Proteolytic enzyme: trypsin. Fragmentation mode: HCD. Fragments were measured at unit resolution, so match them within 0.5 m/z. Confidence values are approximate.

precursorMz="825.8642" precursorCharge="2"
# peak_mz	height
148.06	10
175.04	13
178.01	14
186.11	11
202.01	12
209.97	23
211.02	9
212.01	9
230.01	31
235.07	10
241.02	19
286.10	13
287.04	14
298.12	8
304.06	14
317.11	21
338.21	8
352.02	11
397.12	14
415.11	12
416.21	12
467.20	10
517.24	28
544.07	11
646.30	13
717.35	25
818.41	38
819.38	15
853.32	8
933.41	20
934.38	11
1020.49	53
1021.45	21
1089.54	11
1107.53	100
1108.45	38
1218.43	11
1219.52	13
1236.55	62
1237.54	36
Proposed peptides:
1. [Carbamidomethyl]-GDGQESSDTAETVAAR, 45%
2. GD[Carbamidomethyl]GQESSDTAETVAAR, 20%
Annotated peaks, assuming the first: y1 (175.04), a2 (202.01), b2-H2O (212.01), b2 (230.01), b3 (287.04), y3 (317.11), b4-H2O (397.12), b4 (415.11), y4 (416.21), y9^2+ (467.20), y5 (517.24), b5 (544.07), y6 (646.30), y7 (717.35), y8 (818.41), y8 isotope (819.38), y9 (933.41), y10 (1020.49), y10 isotope (1021.45), y11-H2O (1089.54), y11 (1107.53), y11 isotope (1108.45), b12-NH3 (1218.43), y12-NH3 (1219.52), y12 (1236.55), y12 isotope (1237.54)